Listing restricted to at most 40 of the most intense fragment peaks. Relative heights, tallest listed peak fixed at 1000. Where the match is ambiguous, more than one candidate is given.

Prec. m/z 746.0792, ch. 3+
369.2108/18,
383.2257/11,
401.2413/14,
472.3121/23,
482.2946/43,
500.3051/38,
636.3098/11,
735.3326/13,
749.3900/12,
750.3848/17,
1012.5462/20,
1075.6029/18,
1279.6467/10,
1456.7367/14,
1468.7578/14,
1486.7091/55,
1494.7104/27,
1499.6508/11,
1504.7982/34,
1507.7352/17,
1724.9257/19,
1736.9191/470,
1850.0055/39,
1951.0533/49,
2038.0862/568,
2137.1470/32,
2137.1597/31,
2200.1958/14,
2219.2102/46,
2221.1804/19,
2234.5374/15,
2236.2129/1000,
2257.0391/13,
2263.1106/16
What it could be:
  VVSTLPITHQD[Dehydrated]WLRGKEFK (prob. 20%)
  VVSTLPITHQDWLRGKE[Dehydrated]FK (prob. 10%)
  VVSTLPIT[Dehydrated]HQDWLRGKEFK (prob. 5%)
Localization is not certain.
Neutral mass: 2235.216 Da
Ion assignments (best match):
2236.2129,parent
2038.0862,y17
1736.9191,y14
1951.0533,y16
482.2946,b5-H2O
1850.0055,y15
500.3051,b5
2137.1597,y18
472.3121,a5
369.2108,b4-H2O
401.2413,internal VSTL

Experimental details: Species: Mus musculus. The enzyme used for digestion was trypsin. Data were collected on timsTOF Pro 2. Processing: isotope clusters collapsed and converted to charge 1; other peaks left as measured.